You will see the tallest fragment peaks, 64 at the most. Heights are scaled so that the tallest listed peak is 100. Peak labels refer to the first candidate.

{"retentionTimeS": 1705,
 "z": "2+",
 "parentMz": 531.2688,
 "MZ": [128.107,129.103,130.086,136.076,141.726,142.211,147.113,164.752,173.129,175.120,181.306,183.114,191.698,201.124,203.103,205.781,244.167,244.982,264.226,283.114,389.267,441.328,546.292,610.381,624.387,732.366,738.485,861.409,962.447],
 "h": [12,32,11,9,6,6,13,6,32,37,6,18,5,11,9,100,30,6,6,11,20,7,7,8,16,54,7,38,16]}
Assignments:
- 175.12: y1
- 546.29: y4
- 732.37: y5
- 861.41: y6
- 962.45: y7
- 201.12: b2
- 183.11: b2-18
- 173.13: a2
First choice: VTEWELER, almost certain
Theoretical neutral mass: 1060.5189 Da
Error: +3.9 ppm
Matched intensity: 39%
Backbone bonds with an ion: 5 of 7
Protein's organism: Pyrococcus furiosus
Order taken from the database: E5-E7

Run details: Taxon: Pyrococcus furiosus. Sample conditions: material: His-tag affinity eluate from cell lysate; genotype: His-tagged rpoD (RNA polymerase subunit D); treatment: pulldown bait: His-tagged RNA polymerase; time: 12 hours growth; medium: half-strength SME with yeast extract, peptone, pyruvate; setting: 95 °C, anaerobic. Proteins were digested with trypsin. Instrument = Q Exactive HF.